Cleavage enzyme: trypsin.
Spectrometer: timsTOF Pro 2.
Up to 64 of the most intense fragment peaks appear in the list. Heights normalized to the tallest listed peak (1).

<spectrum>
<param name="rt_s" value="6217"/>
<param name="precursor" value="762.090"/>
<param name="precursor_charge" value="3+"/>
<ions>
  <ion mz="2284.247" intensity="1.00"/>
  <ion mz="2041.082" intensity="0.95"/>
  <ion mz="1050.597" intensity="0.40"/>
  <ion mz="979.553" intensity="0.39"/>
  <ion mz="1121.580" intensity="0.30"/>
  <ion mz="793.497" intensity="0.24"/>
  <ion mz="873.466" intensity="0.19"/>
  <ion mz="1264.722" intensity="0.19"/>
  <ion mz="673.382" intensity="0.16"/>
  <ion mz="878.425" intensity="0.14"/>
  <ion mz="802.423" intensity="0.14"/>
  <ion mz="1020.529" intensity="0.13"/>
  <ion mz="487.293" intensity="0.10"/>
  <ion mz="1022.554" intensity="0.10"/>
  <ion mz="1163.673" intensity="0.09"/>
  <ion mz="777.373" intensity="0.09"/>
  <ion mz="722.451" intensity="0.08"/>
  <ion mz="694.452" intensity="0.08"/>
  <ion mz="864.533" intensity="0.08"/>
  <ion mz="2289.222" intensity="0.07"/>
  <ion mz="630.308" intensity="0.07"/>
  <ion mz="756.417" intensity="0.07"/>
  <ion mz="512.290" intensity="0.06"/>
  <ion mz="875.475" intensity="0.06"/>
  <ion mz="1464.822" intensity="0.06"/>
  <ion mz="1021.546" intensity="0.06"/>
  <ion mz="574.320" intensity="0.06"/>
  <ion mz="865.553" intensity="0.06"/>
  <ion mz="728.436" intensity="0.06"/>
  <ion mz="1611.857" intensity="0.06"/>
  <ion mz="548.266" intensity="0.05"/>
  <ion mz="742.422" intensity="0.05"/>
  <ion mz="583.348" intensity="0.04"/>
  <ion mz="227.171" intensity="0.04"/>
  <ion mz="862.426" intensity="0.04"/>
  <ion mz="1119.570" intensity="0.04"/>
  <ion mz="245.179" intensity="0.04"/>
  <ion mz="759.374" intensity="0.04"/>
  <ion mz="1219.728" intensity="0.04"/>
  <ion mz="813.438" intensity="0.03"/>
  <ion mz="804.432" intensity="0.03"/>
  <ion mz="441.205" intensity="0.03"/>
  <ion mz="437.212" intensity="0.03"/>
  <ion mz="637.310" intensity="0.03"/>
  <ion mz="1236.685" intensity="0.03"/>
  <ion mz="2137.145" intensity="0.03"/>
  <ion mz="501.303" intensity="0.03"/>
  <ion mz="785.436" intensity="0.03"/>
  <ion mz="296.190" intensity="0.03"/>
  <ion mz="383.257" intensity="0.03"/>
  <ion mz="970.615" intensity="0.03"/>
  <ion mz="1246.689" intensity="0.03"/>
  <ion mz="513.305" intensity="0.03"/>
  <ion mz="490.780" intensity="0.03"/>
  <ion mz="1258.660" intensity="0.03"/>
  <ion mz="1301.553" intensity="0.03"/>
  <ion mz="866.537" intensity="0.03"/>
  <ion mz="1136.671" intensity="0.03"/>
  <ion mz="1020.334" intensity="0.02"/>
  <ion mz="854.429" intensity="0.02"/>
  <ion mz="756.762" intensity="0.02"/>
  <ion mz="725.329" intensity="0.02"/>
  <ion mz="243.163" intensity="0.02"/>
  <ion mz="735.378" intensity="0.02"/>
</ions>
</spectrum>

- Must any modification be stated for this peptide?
  Nope.

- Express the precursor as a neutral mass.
  Evaluating 3 × (m/z − 1.00728) gives 2283.248 Da.

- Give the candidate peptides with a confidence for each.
  LRELPLAADALTFAEVSKDPK, probability 99%

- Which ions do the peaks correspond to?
  296.190 is b5-H2O++, 487.293 is y4+, 574.320 is y5+, 673.382 is y6+, 722.451 is b6+, 756.417 is precursor-NH3+++, 793.497 is b7+, 802.423 is y7+, 864.533 is b8+, 873.466 is y8+, 979.553 is b9+, 1020.529 is y9+, 1050.597 is b10+, 1121.580 is y10+, 1163.673 is b11+, 1264.722 is b12+, 1464.822 is b14-H2O+, 1611.857 is b15+, 2041.082 is b19+, 2284.247 is precursor+

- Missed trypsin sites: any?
  2, C-terminal to R2 and K18.